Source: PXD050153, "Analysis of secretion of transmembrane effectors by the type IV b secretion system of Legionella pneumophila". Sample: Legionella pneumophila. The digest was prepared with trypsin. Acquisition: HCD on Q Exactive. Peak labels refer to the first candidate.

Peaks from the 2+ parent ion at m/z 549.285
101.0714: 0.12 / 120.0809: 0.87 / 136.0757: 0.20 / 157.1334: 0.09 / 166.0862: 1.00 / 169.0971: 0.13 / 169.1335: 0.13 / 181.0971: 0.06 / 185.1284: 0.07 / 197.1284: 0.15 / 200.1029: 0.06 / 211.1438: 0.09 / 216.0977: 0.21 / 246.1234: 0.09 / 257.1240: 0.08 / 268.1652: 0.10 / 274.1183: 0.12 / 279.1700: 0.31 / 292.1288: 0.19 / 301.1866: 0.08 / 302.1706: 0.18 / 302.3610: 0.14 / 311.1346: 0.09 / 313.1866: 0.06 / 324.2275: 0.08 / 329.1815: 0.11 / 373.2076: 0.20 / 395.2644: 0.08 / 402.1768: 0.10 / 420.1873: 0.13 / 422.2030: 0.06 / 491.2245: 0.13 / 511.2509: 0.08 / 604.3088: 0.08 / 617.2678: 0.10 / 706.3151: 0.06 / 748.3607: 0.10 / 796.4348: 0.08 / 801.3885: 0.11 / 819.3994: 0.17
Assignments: 101.0714 (Q immonium), 120.0809 (F immonium), 136.0757 (Y immonium), 157.1334 (internal AL-CO), 166.0862 (y1), 185.1284 (internal AL), 200.1029 (internal QA), 216.0977 (internal SGA), 257.1240 (internal QQ), 274.1183 (b2-H2O), 279.1700 (y2), 292.1288 (b2), 313.1866 (internal QAL), 329.1815 (internal ALSG), 402.1768 (b3-H2O), 420.1873 (b3), 491.2245 (b4), 604.3088 (b5), 748.3607 (b7), 801.3885 (b8-H2O), 819.3994 (b8)
ID: YQQALSGALF
Confidence in the match: firm, 99%
Other candidates: none
PTMs: none; Formula: C51H76N12O15; Monoisotopic mass: 1096.5553 Da; Cleavages seen: 7 of 9; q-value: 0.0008; Precursor neutral mass: 1096.555 Da; Peptide ends: one end was not made by the enzyme; Order not fixed by the main ion series: Y1-Q2, S6-G7